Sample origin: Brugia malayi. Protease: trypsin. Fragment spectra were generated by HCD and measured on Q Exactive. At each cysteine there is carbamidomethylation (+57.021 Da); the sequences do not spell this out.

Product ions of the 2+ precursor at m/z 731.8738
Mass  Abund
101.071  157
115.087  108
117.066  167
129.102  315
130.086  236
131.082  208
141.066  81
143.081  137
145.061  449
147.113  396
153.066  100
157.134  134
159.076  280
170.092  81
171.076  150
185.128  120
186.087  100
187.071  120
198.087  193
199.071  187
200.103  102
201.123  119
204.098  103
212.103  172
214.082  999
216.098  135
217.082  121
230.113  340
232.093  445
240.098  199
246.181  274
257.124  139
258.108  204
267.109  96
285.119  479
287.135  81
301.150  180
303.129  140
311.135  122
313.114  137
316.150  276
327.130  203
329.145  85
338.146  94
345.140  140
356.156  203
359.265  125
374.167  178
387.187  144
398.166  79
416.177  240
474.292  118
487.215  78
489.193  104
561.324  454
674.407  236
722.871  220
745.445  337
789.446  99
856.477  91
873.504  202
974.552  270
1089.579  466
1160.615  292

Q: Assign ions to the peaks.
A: 147.113 is y1 | 246.181 is y2 | 359.265 is y3 | 474.292 is y4 | 561.324 is y5 | 674.407 is y6 | 745.445 is y7 | 873.504 is y8 | 974.552 is y9 | 1089.579 is y10 | 1160.615 is y11 | 145.061 is b2 | 232.093 is b3 | 303.129 is b4 | 374.167 is b5 | 489.193 is b6 | 129.102 is y1-H2O | 130.086 is y1-NH3 | 856.477 is y8-NH3 | 214.082 is b3-H2O | 285.119 is b4-H2O | 356.156 is b5-H2O | 117.066 is a2 | 204.098 is a3 | 722.871 is parent-H2O(2+) | 115.087 is int(AA-CO) | 131.082 is int(SA-CO) | 141.066 is int(SA-H2O) | 143.081 is int(AA) | 157.134 is int(AI-CO) | 159.076 is int(SA) | 185.128 is int(AI) | 187.071 is int(AD) | 198.087 is int(GSA-H2O) | 199.071 is int(DT-H2O) | 200.103 is int(QA) | 201.123 is int(IS) | 212.103 is int(TQ-H2O) | 216.098 is int(GSA) | 217.082 is int(DT) | 230.113 is int(TQ) | 258.108 is int(AAD) | 287.135 is int(GSAA) | 301.150 is int(TQA) | 316.150 is int(ISD) | 327.130 is int(DTQ-H2O) | 345.140 is int(DTQ) | 387.187 is int(AISD) | 416.177 is int(ADTQ) | 101.071 is Q immonium

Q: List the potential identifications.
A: {"SGSAADTQAISDIVK": "99%"}

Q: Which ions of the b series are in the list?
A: b2, b3, b4, b5 and b6.

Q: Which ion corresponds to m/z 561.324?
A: At m/z 561.324: y5, corresponding to the last 5 residues (SDIVK), charge 1+.